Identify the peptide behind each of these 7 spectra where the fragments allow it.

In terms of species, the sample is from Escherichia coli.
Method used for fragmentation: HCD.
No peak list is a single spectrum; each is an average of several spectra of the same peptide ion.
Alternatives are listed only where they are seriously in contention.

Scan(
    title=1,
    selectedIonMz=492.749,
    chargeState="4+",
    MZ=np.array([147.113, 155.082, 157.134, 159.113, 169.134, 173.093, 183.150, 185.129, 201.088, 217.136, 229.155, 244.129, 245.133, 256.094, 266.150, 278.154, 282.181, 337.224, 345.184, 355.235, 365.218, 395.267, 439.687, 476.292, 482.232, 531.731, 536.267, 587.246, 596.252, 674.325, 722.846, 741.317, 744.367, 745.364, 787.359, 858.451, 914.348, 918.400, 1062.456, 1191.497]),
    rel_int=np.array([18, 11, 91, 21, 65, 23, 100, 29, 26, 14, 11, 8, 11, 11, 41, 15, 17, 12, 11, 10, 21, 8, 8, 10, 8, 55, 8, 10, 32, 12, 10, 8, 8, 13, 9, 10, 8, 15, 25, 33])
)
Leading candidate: ALPLPVSVPSHC(gsh)ALMK - 90%
Molecular formula: C85H142N22O25S3; Matched intensity: 31%; Species: Escherichia coli; Stretches of unproven order: A1-L2, P5-V8, P9-L14
Matched peaks: y1+ = 147.113 | y2+ = 278.154 | y8+ = 1191.497 | y8++ = 596.252 | y12++ = 787.359 | b2+ = 185.129 | b3+ = 282.181 | b4+ = 395.267 | y8-H2O++ = 587.246 | a2+ = 157.134 | internal PSHC(gsh)AL = 914.348

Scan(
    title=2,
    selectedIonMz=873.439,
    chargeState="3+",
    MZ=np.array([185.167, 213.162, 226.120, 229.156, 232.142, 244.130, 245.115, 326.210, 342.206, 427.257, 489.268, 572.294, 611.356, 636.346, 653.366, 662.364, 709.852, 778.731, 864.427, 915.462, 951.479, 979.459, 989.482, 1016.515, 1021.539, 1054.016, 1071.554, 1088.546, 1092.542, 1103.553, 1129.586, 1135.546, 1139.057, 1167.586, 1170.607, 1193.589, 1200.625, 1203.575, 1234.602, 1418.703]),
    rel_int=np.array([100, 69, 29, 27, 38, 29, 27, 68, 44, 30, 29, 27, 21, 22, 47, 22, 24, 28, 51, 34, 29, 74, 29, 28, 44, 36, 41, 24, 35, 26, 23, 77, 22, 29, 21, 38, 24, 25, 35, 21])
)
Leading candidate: IVEFIEKPDQ(deam)PQTLDSDIM(ox)AVGR - 99%
Molecular formula: C114H184N28O40S; Matched intensity: 54%; Species: Escherichia coli; Stretches of unproven order: I1-V2, I5-Q10, P11-Q12, S16-D17, I18-V21, G22-R23
Matched peaks: y2+ = 232.142 | y6+ = 662.364 | y8+ = 864.427 | y9+ = 979.459 | y10+ = 1092.542 | y11+ = 1193.589 | y13+ = 1418.703 | y13++ = 709.852 | y20++ = 1139.057 | y21++ = 1203.575 | b2+ = 213.162 | b3+ = 342.206 | b4+ = 489.268 | b10+ = 1200.625 | y9-CH4SO+ = 915.462 | y11-CH4SO+ = 1129.586 | b20-H2O++ = 1135.546 | a2+ = 185.167 | internal PQ = 226.120

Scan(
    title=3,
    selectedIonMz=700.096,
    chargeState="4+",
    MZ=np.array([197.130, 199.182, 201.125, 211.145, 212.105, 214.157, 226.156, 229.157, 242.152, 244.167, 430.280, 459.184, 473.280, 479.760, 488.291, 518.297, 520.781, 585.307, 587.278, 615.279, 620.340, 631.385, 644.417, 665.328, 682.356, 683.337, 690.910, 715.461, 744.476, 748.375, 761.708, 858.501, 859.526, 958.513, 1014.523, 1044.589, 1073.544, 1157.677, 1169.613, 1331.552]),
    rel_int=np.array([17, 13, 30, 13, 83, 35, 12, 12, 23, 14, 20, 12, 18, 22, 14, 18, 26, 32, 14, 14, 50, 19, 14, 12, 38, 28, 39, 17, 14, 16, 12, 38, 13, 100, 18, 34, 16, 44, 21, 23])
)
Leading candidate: VKGLIEEMASAYEDPKEVIEFYSK plus a sodium ion in place of a proton (+21.982 Da), site not determined - 60%
Matched peaks: y8+ = 1014.523 | y10++ = 620.340 | b2-NH3+ = 211.145 | b10-H2O++ = 520.781

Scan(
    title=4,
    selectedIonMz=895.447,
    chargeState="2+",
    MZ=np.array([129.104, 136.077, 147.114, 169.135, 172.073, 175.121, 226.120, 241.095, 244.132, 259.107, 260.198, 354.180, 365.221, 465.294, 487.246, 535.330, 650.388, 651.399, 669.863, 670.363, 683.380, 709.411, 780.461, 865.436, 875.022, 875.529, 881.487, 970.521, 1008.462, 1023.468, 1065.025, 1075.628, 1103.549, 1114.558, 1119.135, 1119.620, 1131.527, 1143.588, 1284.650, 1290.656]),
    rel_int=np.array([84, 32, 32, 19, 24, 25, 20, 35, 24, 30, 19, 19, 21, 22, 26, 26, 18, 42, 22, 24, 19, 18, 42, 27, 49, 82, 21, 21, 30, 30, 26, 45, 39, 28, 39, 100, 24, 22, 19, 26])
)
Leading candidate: (carb)-QSIQFFDHQGDALLK - 99%
Molecular formula: C80H120N22O25; Matched intensity: 25%; Stretches of unproven order: I3-Q4, F6-D7, H8-L13
Matched peaks: y1+ = 147.114 | y2+ = 260.198 | y8+ = 881.487 | y10+ = 1143.588 | y11+ = 1290.656 | b1+ = 172.073 | b2+ = 259.107 | y1-H2O+ = 129.104 | b2-H2O+ = 241.095 | b3-H2O+ = 354.180

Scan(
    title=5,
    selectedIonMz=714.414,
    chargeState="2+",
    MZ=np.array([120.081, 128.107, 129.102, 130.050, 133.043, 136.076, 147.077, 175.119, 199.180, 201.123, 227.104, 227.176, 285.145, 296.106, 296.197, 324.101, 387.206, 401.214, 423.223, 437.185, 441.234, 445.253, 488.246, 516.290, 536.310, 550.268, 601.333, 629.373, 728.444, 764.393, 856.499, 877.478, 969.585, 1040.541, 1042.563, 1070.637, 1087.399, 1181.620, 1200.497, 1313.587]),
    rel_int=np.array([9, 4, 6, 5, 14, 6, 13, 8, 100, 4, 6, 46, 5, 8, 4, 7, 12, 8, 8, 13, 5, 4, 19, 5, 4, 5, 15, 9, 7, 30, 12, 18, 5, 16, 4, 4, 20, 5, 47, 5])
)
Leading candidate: TT(ac)LTLQVIAAAQR - 90%
Molecular formula: C62H110N18O20; Matched intensity: 13%; Species: Escherichia coli; Stretches of unproven order: T1-L3, A10-Q12
Matched peaks: y1+ = 175.119 | y4+ = 445.253 | y5+ = 516.290 | y6+ = 629.373 | y7+ = 728.444 | y8+ = 856.499 | y9+ = 969.585 | y10+ = 1070.637 | b2-H2O+ = 227.104 | b4-H2O+ = 441.234

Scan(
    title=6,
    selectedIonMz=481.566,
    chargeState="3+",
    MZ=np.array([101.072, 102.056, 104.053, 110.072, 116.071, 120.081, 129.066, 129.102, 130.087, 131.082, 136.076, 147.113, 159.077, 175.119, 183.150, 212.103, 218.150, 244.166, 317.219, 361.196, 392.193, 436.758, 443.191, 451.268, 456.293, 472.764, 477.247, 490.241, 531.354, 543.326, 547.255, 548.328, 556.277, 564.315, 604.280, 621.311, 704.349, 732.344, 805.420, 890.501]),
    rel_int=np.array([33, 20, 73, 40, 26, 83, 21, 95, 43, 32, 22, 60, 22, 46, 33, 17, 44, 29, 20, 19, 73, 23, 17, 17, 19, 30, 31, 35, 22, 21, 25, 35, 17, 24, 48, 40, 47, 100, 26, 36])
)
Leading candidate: RGFEGGQM(diox)PLYR - 99%
Molecular formula: C62H95N19O19S; Matched intensity: 43%; Species: Escherichia coli; Stretches of unproven order: R1-F3, L10-Y11
Matched peaks: y1+ = 175.119 | y3+ = 451.268 | y4+ = 548.328 | y8++ = 477.247 | b3+ = 361.196 | b4+ = 490.241 | b5+ = 547.255 | b6+ = 604.280 | b7+ = 732.344 | a7+ = 704.349 | Imm-Q = 101.072 | Imm-E = 102.056 | Imm-M = 104.053 | Imm-F = 120.081 | Imm-Y = 136.076

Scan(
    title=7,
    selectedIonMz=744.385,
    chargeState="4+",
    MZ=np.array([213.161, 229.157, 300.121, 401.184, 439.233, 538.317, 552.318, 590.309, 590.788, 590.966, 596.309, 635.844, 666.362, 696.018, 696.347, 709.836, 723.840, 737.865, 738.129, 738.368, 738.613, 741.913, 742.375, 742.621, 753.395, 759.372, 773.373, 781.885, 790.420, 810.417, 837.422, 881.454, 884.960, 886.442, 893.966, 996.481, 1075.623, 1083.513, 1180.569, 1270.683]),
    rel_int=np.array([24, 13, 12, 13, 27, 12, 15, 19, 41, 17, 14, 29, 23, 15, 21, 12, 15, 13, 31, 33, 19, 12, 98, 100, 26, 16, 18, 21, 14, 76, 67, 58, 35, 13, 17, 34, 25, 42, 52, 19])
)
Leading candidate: VLENALVPPM(ox)GESTVKLPSDAGSNITYR - 85%
Molecular formula: C129H212N34O44S; Matched intensity: 37%; Species: Escherichia coli; Stretches of unproven order: V1-L2, E3-L17, T26-R28
Matched peaks: y3+ = 439.233 | y4+ = 552.318 | y5+ = 666.362 | y6+ = 753.395 | y7+ = 810.417 | y8+ = 881.454 | y9+ = 996.481 | y10+ = 1083.513 | y11+ = 1180.569 | y11++ = 590.788 | b2+ = 213.161 | internal PSD = 300.121